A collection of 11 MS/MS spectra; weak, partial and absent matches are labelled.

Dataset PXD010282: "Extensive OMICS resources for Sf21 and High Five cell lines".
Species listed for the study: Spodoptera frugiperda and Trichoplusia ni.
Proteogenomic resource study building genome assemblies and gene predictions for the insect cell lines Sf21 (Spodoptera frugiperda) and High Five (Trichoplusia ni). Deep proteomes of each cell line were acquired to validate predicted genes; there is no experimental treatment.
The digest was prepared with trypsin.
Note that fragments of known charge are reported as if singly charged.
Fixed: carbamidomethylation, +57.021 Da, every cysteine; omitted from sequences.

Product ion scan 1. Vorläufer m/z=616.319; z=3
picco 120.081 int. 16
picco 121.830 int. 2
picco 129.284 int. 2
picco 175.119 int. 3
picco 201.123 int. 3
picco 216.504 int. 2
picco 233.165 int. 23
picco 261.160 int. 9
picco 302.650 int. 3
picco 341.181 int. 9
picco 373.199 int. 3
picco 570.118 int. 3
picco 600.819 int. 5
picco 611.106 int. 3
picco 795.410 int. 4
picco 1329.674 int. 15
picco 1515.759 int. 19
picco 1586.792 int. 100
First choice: FIAWENLIDETRPSR, probability 90%
Mods: none | Protein match: Protein dispatched (LOC113502329, A0A7E5WG37) | Protein positions: 58-72 | Neutral mass: 1845.935 Da | Residues whose order the peaks leave open: F1-I2, N6-D9, E10-S14
Fragment ions: 175.12 = y1 | 373.20 = y6²⁺ | 600.82 = y10²⁺ | 1329.67 = y11 | 1515.76 = y12 | 1586.79 = y13 | 261.16 = b2 | 233.17 = a2 | 120.08 = F immonium

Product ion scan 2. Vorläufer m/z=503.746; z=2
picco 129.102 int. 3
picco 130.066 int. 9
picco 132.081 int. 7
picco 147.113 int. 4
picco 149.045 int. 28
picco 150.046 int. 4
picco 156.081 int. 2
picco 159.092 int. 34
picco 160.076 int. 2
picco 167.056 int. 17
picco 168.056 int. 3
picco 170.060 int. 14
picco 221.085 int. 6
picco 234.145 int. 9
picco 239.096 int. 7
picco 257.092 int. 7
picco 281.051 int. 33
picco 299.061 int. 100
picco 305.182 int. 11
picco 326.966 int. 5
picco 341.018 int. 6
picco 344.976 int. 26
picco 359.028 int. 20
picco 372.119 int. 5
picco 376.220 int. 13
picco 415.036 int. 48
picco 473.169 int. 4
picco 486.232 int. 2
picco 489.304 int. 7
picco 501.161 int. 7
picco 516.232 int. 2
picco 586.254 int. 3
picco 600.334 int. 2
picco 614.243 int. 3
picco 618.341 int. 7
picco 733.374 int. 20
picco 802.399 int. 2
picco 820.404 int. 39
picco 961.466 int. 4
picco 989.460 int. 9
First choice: WSDELAASK, probability 99%
Mods: none | Protein match: Methionine--tRNA ligase, cytoplasmic (LOC113507470, A0A7E5X122) | Protein positions: 165-173 | Neutral mass: 1005.477 Da | Residues whose order the peaks leave open: none
Fragment ions: 147.11 = y1 | 234.15 = y2 | 305.18 = y3 | 376.22 = y4 | 489.30 = y5 | 618.34 = y6 | 733.37 = y7 | 820.40 = y8 | 129.10 = y1-H2O | 600.33 = y6-H2O | 802.40 = y8-H2O | 159.09 = W immonium

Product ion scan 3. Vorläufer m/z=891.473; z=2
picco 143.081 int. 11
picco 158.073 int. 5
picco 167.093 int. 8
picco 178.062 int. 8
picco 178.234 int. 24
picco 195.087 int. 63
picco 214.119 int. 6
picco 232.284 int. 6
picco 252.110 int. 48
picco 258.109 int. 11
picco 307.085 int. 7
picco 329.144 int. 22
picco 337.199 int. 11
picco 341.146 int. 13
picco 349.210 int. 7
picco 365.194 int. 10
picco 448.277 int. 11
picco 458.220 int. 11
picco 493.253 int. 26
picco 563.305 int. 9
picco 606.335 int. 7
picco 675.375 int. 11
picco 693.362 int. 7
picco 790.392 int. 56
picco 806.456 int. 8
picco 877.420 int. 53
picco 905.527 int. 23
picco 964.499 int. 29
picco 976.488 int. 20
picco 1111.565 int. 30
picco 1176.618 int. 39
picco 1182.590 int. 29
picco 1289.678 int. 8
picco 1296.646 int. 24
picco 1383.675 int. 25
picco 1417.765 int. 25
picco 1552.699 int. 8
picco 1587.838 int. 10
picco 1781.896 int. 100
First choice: GHGLGAISLVSPNETTTK, probability 99%
Mods: none | Protein match: Small ribosomal subunit protein mS23 (LOC113491881, A0A7E5V9B4) | Protein positions: 76-93 | Neutral mass: 1780.931 Da | Residues whose order the peaks leave open: G1-H2, G5-A6, P12-T15, T16-K18
Fragment ions: 349.21 = y3 | 790.39 = y7 | 877.42 = y8 | 976.49 = y9 | 1176.62 = y11 | 1289.68 = y12 | 1417.77 = y14 | 1587.84 = y16 | 195.09 = b2 | 252.11 = b3 | 365.19 = b4 | 493.25 = b6 | 606.34 = b7 | 693.36 = b8 | 806.46 = b9 | 905.53 = b10 | 167.09 = a2 | 337.20 = a4 | 341.15 = internal PNE

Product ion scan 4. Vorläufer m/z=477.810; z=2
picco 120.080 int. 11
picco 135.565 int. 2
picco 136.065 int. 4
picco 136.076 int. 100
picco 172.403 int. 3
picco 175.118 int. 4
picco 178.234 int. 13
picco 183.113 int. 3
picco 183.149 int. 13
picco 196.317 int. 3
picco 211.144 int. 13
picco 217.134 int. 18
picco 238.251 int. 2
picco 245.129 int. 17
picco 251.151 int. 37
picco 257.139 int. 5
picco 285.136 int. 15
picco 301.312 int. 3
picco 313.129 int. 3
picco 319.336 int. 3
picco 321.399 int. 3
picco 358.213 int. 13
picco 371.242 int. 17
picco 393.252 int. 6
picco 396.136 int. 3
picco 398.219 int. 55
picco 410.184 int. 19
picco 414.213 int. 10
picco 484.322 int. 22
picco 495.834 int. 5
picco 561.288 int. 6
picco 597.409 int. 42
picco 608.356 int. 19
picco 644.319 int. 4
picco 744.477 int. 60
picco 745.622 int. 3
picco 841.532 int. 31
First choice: LPFILPVR, probability 99%
Mods: none | Neutral mass: 953.605 Da | Residues whose order the peaks leave open: P6-V7
Fragment ions: 175.12 = y1 | 371.24 = y3 | 484.32 = y4 | 597.41 = y5 | 744.48 = y6 | 841.53 = y7 | 211.14 = b2 | 358.21 = b3 | 183.15 = a2 | 120.08 = F immonium

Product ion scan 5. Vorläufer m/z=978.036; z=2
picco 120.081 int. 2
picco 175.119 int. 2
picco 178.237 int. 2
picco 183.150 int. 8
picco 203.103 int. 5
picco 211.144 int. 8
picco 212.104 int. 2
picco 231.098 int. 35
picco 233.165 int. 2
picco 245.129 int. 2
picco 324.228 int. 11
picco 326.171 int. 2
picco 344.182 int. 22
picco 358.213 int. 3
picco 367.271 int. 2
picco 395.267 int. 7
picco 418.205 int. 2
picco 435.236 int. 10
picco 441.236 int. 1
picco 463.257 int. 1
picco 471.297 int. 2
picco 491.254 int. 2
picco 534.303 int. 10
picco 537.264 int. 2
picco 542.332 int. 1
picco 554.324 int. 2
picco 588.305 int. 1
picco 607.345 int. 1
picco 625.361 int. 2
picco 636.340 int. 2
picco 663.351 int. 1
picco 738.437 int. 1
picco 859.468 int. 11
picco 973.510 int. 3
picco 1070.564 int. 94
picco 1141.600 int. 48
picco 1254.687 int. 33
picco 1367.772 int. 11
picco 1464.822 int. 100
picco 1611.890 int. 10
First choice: TEIFPILAPNPVEVPYR, probability 99%
Mods: none | Protein match: Galectin (LOC113497654, A0A7E5VYC8) | Protein positions: 184-200 | Neutral mass: 1954.057 Da | Residues whose order the peaks leave open: T1-E2, P11-V12, P15-Y16
Fragment ions: 175.12 = y1 | 435.24 = y3 | 534.30 = y4 | 663.35 = y5 | 859.47 = y7 | 973.51 = y8 | 1070.56 = y9 | 1141.60 = y10 | 1254.69 = y11 | 1367.77 = y12 | 1464.82 = y13 | 1611.89 = y14 | 231.10 = b2 | 344.18 = b3 | 491.25 = b4 | 588.31 = b5 | 418.21 = y3-NH3 | 326.17 = b3-H2O | 203.10 = a2 | 463.26 = a4 | 183.15 = internal PI-CO | 211.14 = internal PI | 212.10 = internal PN | 245.13 = internal FP | 324.23 = internal PIL | 358.21 = internal IFP | 395.27 = internal PILA | 471.30 = internal IFPI | 537.26 = internal PNPVE | 636.34 = internal PNPVEV | 120.08 = F immonium

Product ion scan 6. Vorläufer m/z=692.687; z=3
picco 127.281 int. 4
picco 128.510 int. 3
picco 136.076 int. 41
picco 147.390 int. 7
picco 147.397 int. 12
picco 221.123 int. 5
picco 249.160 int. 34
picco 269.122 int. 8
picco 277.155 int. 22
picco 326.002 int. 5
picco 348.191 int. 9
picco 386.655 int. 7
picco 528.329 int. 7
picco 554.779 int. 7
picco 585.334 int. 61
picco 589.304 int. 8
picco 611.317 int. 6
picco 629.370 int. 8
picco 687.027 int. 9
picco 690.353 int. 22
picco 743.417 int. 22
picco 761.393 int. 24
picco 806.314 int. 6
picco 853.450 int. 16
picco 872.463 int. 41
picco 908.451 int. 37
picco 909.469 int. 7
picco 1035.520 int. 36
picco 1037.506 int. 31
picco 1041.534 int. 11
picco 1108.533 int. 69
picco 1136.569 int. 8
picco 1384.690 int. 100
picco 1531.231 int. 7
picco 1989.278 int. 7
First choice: RDLSLPGNSTYENTGARPK, probability 90%
Mods: none | Neutral mass: 2075.039 Da | Residues whose order the peaks leave open: R1-L5, P6-N8, G15-K19
Fragment ions: 528.33 = y5 | 629.37 = y6 | 743.42 = y7 | 872.46 = y8 | 1035.52 = y9 | 1136.57 = y10 | 585.33 = b5 | 853.45 = b8 | 1041.53 = b10 | 269.12 = internal PGN | 136.08 = Y immonium

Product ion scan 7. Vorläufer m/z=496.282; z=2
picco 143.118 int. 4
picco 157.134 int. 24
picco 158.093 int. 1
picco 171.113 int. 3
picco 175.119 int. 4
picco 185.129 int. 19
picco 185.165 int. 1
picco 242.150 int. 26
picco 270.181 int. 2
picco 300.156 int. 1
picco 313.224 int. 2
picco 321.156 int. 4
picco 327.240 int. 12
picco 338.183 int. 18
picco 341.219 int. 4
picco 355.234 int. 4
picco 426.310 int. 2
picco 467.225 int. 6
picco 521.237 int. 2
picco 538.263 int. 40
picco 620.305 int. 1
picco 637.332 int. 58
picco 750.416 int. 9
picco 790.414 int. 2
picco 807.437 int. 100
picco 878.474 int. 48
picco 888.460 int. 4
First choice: LAGLVAEYR, probability 99%
Mods: none | Protein match: Staphylococcal nuclease domain-containing protein 1 (LOC113498757, A0A7E5W287) | Protein positions: 856-864 | Neutral mass: 990.549 Da | Residues whose order the peaks leave open: none
Fragment ions: 175.12 = y1 | 338.18 = y2 | 467.23 = y3 | 538.26 = y4 | 637.33 = y5 | 750.42 = y6 | 807.44 = y7 | 878.47 = y8 | 185.13 = b2 | 242.15 = b3 | 355.23 = b4 | 158.09 = y1-NH3 | 321.16 = y2-NH3 | 521.24 = y4-NH3 | 620.31 = y5-NH3 | 790.41 = y7-NH3 | 157.13 = a2 | 327.24 = a4 | 143.12 = internal GL-CO | 171.11 = internal GL | 270.18 = internal GLV | 300.16 = internal VAE | 341.22 = internal AGLV

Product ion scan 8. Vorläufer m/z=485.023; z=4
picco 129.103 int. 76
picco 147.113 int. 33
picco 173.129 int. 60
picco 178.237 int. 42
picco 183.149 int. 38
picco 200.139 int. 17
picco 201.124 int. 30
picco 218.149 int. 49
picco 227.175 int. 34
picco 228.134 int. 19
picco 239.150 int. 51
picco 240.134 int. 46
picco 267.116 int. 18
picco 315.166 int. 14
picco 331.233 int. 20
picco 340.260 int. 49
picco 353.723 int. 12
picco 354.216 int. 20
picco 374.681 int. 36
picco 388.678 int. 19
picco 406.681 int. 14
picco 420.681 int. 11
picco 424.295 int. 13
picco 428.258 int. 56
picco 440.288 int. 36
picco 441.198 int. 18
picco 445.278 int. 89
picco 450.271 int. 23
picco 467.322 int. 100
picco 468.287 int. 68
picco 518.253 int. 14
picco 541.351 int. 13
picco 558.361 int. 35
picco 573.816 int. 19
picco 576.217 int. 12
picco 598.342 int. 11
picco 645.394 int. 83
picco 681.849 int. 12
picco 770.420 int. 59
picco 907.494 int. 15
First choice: QKPQKIPIDDESINLAK, probability 90%
Mods: none | Protein match: Uncharacterized protein LOC113497340 (LOC113497340, A0A7E5VWK2) | Protein positions: 29-45 | Neutral mass: 1936.063 Da | Residues whose order the peaks leave open: Q1-P3, Q4-E11
Fragment ions: 147.11 = y1 | 218.15 = y2 | 331.23 = y3 | 445.28 = y4 | 558.36 = y5 | 645.39 = y6 | 354.22 = b3 | 129.10 = y1-H2O | 200.14 = y2-H2O | 201.12 = y2-NH3 | 428.26 = y4-NH3 | 239.15 = b2-H2O | 240.13 = b2-NH3 | 353.72 = b6-NH3²⁺ | 573.82 = b10-NH3²⁺ | 681.85 = b12-NH3²⁺ | 315.17 = internal SIN | 441.20 = internal PIDD

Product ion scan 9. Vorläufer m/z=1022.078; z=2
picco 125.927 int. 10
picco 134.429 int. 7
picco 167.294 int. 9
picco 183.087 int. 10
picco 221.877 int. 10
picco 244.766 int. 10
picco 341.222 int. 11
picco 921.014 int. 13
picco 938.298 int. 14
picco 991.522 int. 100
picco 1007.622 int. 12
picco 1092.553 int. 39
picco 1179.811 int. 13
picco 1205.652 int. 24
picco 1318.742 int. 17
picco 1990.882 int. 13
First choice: IISPNTVLLTPPSTAISYR, probability 60%
Neutral mass: 2042.141 Da
Fragment ions: 991.52 = y9 | 1092.55 = y10 | 1205.65 = y11 | 1318.74 = y12

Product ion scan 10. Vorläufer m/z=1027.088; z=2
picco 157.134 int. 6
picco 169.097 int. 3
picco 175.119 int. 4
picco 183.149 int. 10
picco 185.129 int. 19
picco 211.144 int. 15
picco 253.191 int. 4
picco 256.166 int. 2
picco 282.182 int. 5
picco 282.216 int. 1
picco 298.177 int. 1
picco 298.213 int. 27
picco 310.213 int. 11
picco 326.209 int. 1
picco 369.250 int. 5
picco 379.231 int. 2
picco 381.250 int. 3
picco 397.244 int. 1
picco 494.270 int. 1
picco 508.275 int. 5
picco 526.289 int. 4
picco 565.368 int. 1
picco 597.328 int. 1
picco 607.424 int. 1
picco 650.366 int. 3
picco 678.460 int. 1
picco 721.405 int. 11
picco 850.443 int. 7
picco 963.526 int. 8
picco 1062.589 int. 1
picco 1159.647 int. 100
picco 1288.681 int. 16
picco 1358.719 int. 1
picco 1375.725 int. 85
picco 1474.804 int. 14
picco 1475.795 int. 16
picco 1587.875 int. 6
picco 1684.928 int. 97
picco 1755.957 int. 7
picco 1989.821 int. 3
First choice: ALLAPLVSEPVLEAGVGYVR, probability 99%
Mods: none | Protein match: Afadin isoform X1 (LOC113495058, A0A7E5VM85) | Protein positions: 905-924 | Neutral mass: 2052.161 Da | Residues whose order the peaks leave open: A1-L2, G15-V16, G17-V19
Fragment ions: 175.12 = y1 | 494.27 = y4 | 650.37 = y6 | 721.41 = y7 | 850.44 = y8 | 963.53 = y9 | 1062.59 = y10 | 1159.65 = y11 | 1288.68 = y12 | 1375.73 = y13 | 1474.80 = y14 | 1587.88 = y15 | 1684.93 = y16 | 1755.96 = y17 | 185.13 = b2 | 298.21 = b3 | 369.25 = b4 | 678.46 = b7 | 157.13 = a2 | 169.10 = internal AP | 183.15 = internal PL-CO | 211.14 = internal PL | 282.18 = internal LAP | 310.21 = internal PLV | 381.25 = internal APLV | 397.24 = internal PLVS | 526.29 = internal PLVSE

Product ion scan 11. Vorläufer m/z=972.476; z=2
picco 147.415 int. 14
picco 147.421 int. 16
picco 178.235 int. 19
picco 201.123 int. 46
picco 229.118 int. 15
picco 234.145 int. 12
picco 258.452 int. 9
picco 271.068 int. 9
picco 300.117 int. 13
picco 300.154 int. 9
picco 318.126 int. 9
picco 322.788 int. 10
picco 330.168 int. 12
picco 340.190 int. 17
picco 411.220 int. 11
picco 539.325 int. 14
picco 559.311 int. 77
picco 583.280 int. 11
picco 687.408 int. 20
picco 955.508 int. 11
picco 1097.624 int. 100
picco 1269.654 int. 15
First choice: DITSEEGDPLEAKPLDSK, probability 90%
Mods: none | Protein match: Cleavage and polyadenylation specificity factor subunit 1 (LOC113499249, A0A7E5W4M1) | Protein positions: 166-183 | Neutral mass: 1942.937 Da | Residues whose order the peaks leave open: D1-I2, S4-E6, G7-D8, P9-A12, P14-D16, S17-K18
Fragment ions: 234.15 = y2 | 559.31 = y5 | 687.41 = y6 | 1097.62 = y10 | 1269.65 = y12 | 229.12 = b2 | 330.17 = b3 | 201.12 = a2 | 340.19 = internal PLE